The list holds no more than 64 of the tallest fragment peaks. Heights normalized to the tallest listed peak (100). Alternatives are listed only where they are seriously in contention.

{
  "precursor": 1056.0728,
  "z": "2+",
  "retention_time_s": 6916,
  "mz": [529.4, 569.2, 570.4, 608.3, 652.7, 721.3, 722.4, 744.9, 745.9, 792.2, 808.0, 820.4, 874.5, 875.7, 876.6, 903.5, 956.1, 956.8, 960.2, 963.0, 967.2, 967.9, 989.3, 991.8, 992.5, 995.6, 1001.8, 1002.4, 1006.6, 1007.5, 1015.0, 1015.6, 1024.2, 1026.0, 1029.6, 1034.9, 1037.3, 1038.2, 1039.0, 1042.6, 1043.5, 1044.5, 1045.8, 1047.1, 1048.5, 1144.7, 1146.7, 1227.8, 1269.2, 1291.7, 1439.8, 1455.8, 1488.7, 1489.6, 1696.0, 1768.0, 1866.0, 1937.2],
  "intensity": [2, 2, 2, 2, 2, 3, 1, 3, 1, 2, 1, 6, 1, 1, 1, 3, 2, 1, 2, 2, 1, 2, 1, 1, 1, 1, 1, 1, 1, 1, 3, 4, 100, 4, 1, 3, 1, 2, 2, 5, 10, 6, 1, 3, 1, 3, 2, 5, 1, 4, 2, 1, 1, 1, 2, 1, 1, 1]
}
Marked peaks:
| m/z | ion |
|---|---|
| 721.3 | b4 |
| 722.4 | b4 M+1 |
| 820.4 | b5 |
| 1043.5 | y10 |
| 1044.5 | y10 M+1 |
| 1047.1 | p-H2O++ |
| 1144.7 | y11 |
| 1291.7 | y12 |
| 1696.0 | b13 |
Candidates: {"[TMT6plex]-NYTLVM[Oxidation]TSGQEIIGIAR": "99%"}
Mods: a TMT 6/10/11-plex tag on the N-terminus and oxidation on M6
Theoretical neutral mass: 2110.1295 Da
Precursor error: +0.7 ppm
Matched intensity: 17%
Bond coverage: 5 of 16
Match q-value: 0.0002
Protein: Acetyl-CoA synthetase (PAPYR_6378, A0ABQ8UIG0)
Position in protein: 792-808
Species: Paratrimastix pyriformis
Measured neutral mass: 2110.131 Da
Order not shown by the fragments: N1-L4, S8-I13, G14-R17

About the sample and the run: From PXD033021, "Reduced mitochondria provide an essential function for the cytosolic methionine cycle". Sampled organism(s): Paratrimastix pyriformis. Sample details: material: cells; tmt channels: differential centrifugation subcellular fractions (LOPIT). Enzyme used for proteolysis: trypsin. MS instrument: Orbitrap Fusion | fragmentation: CID. Expect fragment mass errors of up to 0.5 m/z.